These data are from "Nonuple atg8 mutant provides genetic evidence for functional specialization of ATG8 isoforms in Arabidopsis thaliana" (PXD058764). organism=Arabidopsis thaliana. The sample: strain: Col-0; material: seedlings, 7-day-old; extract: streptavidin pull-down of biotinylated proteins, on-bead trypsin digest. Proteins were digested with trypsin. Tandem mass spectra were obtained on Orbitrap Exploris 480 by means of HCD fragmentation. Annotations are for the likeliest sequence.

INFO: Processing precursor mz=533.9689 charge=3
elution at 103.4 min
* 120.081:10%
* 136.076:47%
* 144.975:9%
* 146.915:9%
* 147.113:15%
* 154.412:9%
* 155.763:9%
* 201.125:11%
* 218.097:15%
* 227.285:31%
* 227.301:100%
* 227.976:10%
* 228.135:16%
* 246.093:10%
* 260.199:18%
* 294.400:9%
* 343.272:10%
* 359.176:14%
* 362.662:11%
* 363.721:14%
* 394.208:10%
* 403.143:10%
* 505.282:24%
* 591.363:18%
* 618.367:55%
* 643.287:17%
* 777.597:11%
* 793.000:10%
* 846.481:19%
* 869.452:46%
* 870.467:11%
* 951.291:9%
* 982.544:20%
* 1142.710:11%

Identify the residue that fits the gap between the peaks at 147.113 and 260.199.
The gap is 113.086, which matches leucine or isoleucine (L/I), residue mass 113.084.

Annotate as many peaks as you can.
  147.113 y1+ +K
  260.199 y2+ +L
  505.282 y4+ +NM
  618.367 y5+ +I
  846.481 y7+ +DL
  591.363 b6+
  869.452 b8+ +YD
  982.544 b9+ +L
  218.097 int NM-CO
  228.135 int IN
  246.093 int NM
  359.176 int INM
  136.076 imm Y

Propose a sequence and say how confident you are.
LIHGLGYDLINMLK (0.99)

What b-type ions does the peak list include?
b6, b8 and b9.

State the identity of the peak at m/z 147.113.
The annotation at m/z 147.113 is y1+, which stands for the last residue (K), charge 1+.

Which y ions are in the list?
y1, y2, y4, y5 and y7.

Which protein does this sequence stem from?
ASCH domain-containing protein (At3g03320, A0A654F3P9), residues 90 to 103 (not unique: other genes encoding it, 2).